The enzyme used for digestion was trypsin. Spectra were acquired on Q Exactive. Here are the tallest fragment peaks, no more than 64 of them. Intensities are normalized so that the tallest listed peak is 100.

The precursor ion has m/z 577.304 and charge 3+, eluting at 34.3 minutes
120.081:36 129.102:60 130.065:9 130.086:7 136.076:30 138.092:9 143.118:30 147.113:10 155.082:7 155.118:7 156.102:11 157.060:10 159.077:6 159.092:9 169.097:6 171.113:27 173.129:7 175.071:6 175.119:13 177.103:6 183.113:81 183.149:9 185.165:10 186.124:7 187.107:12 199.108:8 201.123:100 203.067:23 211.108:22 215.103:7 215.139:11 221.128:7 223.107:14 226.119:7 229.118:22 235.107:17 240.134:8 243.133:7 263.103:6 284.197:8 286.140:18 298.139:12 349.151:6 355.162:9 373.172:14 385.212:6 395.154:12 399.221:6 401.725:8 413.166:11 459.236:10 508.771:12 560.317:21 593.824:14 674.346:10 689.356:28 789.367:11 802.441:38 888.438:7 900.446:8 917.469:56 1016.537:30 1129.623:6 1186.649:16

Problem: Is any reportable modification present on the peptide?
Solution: No, there is none to report.

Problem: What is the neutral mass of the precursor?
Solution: Neutral mass = 3 × (m/z − 1.00728) = 1728.890 Da.

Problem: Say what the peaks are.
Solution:
y1-18 129.102
y1-17 130.086
internal IG-28 143.118
y1 147.113
internal VS-18 169.097
internal IG 171.113
internal SD-28 175.071
internal VS 187.107
a2 201.123
internal SD 203.067
b2-18 211.108
internal VD 215.103
internal LE-28 215.139
b2 229.118
internal LE 243.133
internal IGL 284.197
internal DIG 286.140
b3-18 298.139
internal SDIG 373.172
internal DIGL 399.221
y6^2 401.725
b4-18 413.166
y7^2 459.236
y8^2 508.771
y4 560.317
y10^2 593.824
y5 689.356
y6 802.441
y7-17 900.446
y7 917.469
y8 1016.537
y9 1129.623
y10 1186.649

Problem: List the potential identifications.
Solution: EVSDIGLVDLEQERK
Confidence: firm

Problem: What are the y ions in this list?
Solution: y1, y4, y5, y6, y7, y8, y9 and y10.

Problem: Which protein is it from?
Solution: Phenylalanine--tRNA ligase beta subunit (AA0117_g7218, A0A4Q4ND17, Alternaria alternata), residues 468 to 482; the same sequence is also encoded elsewhere (other genes: 1).